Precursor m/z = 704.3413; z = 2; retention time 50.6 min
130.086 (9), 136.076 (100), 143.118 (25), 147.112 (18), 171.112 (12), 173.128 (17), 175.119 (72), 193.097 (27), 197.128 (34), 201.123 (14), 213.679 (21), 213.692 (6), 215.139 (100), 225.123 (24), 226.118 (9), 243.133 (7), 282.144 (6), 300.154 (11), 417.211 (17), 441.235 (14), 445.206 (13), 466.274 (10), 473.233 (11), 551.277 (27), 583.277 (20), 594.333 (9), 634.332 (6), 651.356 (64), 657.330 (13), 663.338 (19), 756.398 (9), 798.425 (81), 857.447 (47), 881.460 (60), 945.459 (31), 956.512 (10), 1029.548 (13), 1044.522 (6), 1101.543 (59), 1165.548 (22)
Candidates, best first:
#1 EIGYM[Oxidation]FGQYKR | 0.99
Mods: oxidation on M5 | Elemental formula: C64H94N16O18S | Calculated mass: 1406.6653 Da | Mass error: +2.0 ppm | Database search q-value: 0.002 | Order not shown by the fragments: E1-I2, Y9-K10
Interpreted peaks: 175.119 is y1, 466.274 is y3, 594.333 is y4, 651.356 is y5, 798.425 is y6, 945.459 is y7, 473.233 is y7(2+), 1165.548 is y9, 583.277 is y9(2+), 243.133 is b2, 300.154 is b3, 634.332 is y5-NH3, 881.460 is y7-CH4SO, 441.235 is y7-CH4SO(2+), 1044.522 is y8-CH4SO, 1101.543 is y9-CH4SO, 551.277 is y9-CH4SO(2+), 225.123 is b2-H2O, 282.144 is b3-H2O, 445.206 is b4-H2O, 215.139 is a2, 143.118 is IG-CO internal, 171.112 is IG internal, 136.076 is immonium Y

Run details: Proteolytic enzyme: trypsin. Instrument of acquisition: Q Exactive.